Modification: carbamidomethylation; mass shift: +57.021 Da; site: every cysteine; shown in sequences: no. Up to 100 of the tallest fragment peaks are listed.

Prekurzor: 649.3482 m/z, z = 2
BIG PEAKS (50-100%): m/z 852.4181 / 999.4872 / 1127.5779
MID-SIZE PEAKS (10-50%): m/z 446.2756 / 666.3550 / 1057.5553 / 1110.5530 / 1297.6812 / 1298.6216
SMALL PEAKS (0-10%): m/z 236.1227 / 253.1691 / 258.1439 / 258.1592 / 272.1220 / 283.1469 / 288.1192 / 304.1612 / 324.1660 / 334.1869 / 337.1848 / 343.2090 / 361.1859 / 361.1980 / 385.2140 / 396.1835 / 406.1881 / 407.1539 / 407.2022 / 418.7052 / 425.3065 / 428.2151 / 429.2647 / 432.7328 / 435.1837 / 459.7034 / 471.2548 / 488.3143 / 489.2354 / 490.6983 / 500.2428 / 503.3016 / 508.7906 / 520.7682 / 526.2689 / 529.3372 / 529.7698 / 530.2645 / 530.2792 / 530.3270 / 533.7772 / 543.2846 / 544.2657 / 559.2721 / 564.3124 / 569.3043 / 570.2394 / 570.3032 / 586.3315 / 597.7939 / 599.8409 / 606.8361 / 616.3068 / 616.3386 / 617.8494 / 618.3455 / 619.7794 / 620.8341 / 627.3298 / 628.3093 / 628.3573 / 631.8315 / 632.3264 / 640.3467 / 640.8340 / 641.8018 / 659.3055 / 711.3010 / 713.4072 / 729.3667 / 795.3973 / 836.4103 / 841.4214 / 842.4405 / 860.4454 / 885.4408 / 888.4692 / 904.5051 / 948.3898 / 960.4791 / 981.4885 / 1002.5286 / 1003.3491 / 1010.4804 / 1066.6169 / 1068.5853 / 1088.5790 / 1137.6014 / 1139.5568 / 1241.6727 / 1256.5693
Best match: GLKFGETYINR
Probability correct: 99%
Other possibilities: none
Modifications: none | Formula: C59H92N16O17 | Monoisotopic mass: 1296.6826 Da | Cleavages seen: 6 of 10 | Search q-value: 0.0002 | Protein: Lactaldehyde dehydrogenase (aldA, P25553) | Protein positions: 429-439
Matched peaks: internal GET 288.1192, y3-17 385.2140, internal FGET 435.1837, b4 446.2756, y8(2+) 500.2428, b5 503.3016, y10(2+) 620.8341, prec-18(2+) 640.3467, prec-17(2+) 640.8340, y5 666.3550, y6 795.3973, y7 852.4181, y8 999.4872, y9-17 1110.5530, y9 1127.5779, prec 1297.6812
Another precursor seems to contribute: APAPEYVPEAPR [z=2] - b4 337.1848, y3 343.2090, y5 569.3043, y8 960.4791

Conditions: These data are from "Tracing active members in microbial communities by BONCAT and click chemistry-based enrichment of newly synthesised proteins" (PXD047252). The study's record names Saccharomyces cerevisiae and Escherichia coli str. K-12 substr. W3110. Experimental condition: extract: newly synthesised protein eluate (amino acid-blocked streptavidin beads). Digestion enzyme: trypsin. The peptides were measured on Bruker Daltonics timsTOF series.